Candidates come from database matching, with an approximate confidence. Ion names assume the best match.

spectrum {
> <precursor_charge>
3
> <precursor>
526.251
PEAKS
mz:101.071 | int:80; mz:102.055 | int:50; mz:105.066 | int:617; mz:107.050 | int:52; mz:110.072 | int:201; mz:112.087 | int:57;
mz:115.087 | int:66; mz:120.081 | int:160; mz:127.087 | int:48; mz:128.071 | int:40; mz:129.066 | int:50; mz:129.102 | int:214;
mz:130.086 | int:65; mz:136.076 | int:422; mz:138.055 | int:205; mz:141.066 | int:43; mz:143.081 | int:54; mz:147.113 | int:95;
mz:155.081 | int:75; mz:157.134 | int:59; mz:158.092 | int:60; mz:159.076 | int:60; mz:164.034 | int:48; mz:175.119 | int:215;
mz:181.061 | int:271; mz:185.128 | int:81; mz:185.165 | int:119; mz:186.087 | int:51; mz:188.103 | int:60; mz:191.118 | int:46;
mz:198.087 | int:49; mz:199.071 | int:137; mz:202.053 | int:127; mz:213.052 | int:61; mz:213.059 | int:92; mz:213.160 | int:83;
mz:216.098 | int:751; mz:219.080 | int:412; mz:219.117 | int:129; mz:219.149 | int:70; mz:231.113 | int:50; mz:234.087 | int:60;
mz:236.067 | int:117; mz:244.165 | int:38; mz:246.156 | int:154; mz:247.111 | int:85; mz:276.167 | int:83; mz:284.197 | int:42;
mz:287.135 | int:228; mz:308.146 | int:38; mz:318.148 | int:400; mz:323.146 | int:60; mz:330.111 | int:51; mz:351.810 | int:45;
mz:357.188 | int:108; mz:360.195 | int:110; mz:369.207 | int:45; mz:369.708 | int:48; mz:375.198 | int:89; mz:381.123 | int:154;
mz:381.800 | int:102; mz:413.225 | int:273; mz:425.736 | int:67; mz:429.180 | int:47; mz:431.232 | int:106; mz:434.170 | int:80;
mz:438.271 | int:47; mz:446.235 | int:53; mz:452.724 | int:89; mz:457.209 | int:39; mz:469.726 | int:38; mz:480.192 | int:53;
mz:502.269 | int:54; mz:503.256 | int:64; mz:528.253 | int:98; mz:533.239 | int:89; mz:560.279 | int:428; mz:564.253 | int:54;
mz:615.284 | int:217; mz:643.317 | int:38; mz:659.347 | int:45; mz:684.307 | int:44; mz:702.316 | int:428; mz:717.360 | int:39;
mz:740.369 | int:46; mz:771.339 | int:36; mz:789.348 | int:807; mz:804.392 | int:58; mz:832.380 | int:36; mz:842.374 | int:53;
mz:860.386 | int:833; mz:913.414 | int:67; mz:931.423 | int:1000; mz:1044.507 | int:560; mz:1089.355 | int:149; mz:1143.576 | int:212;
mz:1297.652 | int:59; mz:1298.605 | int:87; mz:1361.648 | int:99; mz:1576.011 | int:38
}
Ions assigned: 931.423 (y9); 860.386 (y8); 789.348 (y7); 216.098 (b2); 1044.507 (y10); 702.316 (y6); 219.080 (internal AM(+15.99)); 318.148 (internal AM(+15.99)V); 413.225 (y3); 287.135 (b3); 615.284 (y5); 175.119 (y1); 1143.576 (y11); 110.072 (imm H); 199.071 (b2-NH3); 219.117 (internal M(+15.99)V-CO); 185.165 (internal VL-CO); 360.195 (internal M(+15.99)VL); 431.232 (internal AM(+15.99)VL); 1361.648 (y13); 528.253 (y4); 533.239 (b5); 247.111 (internal M(+15.99)V); 213.160 (internal VL); 276.167 (y2); 185.128 (internal LA); 434.170 (b4); 101.071 (imm Q); 913.414 (y9-H2O); 115.087 (internal AA-CO); 159.076 (internal AS); 158.092 (y1-NH3); 188.103 (a2); 157.134 (internal LA-CO); 1297.652 (y13-CH4SO); 112.087 (imm R-NH3); 143.081 (internal AA); 842.374 (y8-H2O); 198.087 (b2-H2O); 684.307 (y6-H2O); 141.066 (internal AS-H2O); 284.197 (internal VLA); 717.360 (b7); 457.209 (y9-H2O++); 308.146 (y5++); 771.339 (y7-H2O)
Interpretation: SQAM(+15.99)VLAASSSDHTR
Estimated confidence: near certain, 99%
Elemental formula: C62H105N21O25S
Monoisotopic mass: 1575.7311 Da
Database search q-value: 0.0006

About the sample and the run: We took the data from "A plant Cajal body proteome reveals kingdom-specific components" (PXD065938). The specimen is from Nicotiana benthamiana. Conditions of this sample: material: leaf; extract: streptavidin-enriched biotinylated proteins; treatment: biotin labelling; method: Q Exactive HF, top7; pooled peak list. The digesting enzyme was trypsin. Note that fragments of known charge are reported as if singly charged.